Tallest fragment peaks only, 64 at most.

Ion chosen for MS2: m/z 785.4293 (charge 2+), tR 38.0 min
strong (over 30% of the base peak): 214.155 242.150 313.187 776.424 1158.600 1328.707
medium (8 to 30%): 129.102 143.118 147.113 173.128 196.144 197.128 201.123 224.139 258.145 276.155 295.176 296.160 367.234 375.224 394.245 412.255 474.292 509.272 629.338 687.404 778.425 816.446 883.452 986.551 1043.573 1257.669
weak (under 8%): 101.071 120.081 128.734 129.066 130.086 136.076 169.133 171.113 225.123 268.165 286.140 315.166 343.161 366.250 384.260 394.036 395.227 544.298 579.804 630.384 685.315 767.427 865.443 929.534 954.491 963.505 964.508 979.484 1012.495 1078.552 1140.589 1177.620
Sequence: QIAVN[Deamidated]GGLEGGVVVEK - near certain, 99%
Formula: C68H116N18O24; Explained intensity: 83%; Bond coverage: 13 of 15; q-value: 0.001; Species: Streptomyces albidoflavus; Observed mass: 1568.844 Da; Order not shown by the fragments: Q1-I2, G11-V12
Fragment ions:
- y1, 147.113
- y2, 276.155
- y3, 375.224
- y4, 474.292
- y6, 630.384
- y7, 687.404
- y8, 816.446
- y9, 929.534
- y10, 986.551
- y11, 1043.573
- y12, 1158.600
- y12 2+, 579.804
- y13, 1257.669
- y13 2+, 629.338
- y14, 1328.707
- b2, 242.150
- b3, 313.187
- b4, 412.255
- b9, 883.452
- y1-H2O, 129.102
- y1-NH3, 130.086
- y2-H2O, 258.145
- y12-H2O, 1140.589
- b2-H2O, 224.139
- b2-NH3, 225.123
- b3-H2O, 295.176
- b3-NH3, 296.160
- b4-H2O, 394.245
- b4-NH3, 395.227
- b5-H2O, 509.272
- b9-H2O, 865.443
- b11-H2O, 979.484
- b12-H2O, 1078.552
- b13-H2O, 1177.620
- a1, 101.071
- a2, 214.155
- a4, 384.260
- prec-H2O 2+, 776.424
- internal-AV-CO, 143.118
- internal-AV, 171.113
- internal-AVN[Deamidated], 286.140
- internal-AVN[Deamidated]G, 343.161

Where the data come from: The proteins had been digested by trypsin. Instrument = Orbitrap Exploris 480; fragmentation = HCD.